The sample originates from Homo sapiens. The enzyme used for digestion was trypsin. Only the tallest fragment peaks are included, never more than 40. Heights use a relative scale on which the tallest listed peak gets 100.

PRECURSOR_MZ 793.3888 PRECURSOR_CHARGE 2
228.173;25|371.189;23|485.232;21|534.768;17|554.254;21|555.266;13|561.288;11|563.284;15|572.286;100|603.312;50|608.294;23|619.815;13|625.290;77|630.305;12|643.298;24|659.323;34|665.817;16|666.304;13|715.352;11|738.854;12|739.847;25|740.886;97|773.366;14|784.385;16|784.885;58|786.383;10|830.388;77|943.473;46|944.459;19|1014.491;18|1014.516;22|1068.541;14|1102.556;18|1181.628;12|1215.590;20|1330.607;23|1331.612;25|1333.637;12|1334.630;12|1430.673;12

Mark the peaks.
{"y4": 572.286, "y5 +S": 659.323, "y6 +N": 773.366, "y7 +G": 830.388, "y8 +L": 943.473, "y9 +A": 1014.516, "y11 +NS": 1215.590, "y11++": 608.294, "y12 +D": 1330.607, "y12++": 665.817, "y13++ +V": 715.352, "b3 +(cam)-VVD": 371.189, "b4 +N": 485.232, "b6 +SA": 643.298, "b10": 1014.491, "y4-NH3": 555.266, "b5-H2O": 554.254, "b6-H2O": 625.290, "a2": 228.173, "p-H2O++": 784.385, "p-NH3++": 784.885, "y12 iso1": 1331.612}

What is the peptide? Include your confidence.
1) (cam)-VVDNSALGNSPYHR - probable

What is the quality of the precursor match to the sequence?
Computed m/z 793.3895, giving -0.9 ppm error.

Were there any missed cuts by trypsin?
None were missed.

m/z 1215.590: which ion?
The signal at m/z 1215.590 is annotated y11: the last 11 residues (NSALGNSPYHR), charge 1+.

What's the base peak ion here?
Ion y4 is the peak at m/z 572.286: the last 4 residues (PYHR), charge 1+.